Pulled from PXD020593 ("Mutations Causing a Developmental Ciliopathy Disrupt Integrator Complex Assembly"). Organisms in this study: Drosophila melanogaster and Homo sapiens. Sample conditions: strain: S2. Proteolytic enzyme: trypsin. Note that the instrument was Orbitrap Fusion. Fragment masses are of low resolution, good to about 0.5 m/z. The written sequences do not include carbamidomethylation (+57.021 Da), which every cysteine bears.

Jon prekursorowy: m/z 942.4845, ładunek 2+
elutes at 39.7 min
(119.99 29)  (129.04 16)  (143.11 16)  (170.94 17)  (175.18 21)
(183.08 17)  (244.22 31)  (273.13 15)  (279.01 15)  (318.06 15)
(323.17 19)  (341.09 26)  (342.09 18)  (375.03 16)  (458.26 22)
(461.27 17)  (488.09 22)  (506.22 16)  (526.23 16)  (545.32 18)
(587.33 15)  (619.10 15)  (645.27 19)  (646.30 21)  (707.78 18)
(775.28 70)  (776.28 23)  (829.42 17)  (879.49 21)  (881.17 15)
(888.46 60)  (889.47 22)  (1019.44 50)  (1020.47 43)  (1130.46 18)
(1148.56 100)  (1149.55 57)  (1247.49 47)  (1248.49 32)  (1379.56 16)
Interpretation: GLSTFMVEMIETSGIIR (confidence 99%)
Modifications: none | Formula: C82H138N20O26S2 | Precursor mass error: +0.6 ppm | Cleavages seen: 11 of 16
What each peak is: [(119.99, "F immonium"), (143.11, "a2"), (170.94, "b2"), (175.18, "y1"), (341.09, "b4-H2O"), (458.26, "y4"), (488.09, "b5-H2O"), (506.22, "b5"), (545.32, "y5"), (619.10, "b6-H2O"), (646.30, "y6"), (775.28, "y7"), (776.28, "y7 M+1"), (888.46, "y8"), (889.47, "y8 M+1"), (1019.44, "y9"), (1130.46, "y10-H2O"), (1148.56, "y10"), (1149.55, "y10 M+1"), (1247.49, "y11"), (1248.49, "y11 M+1")]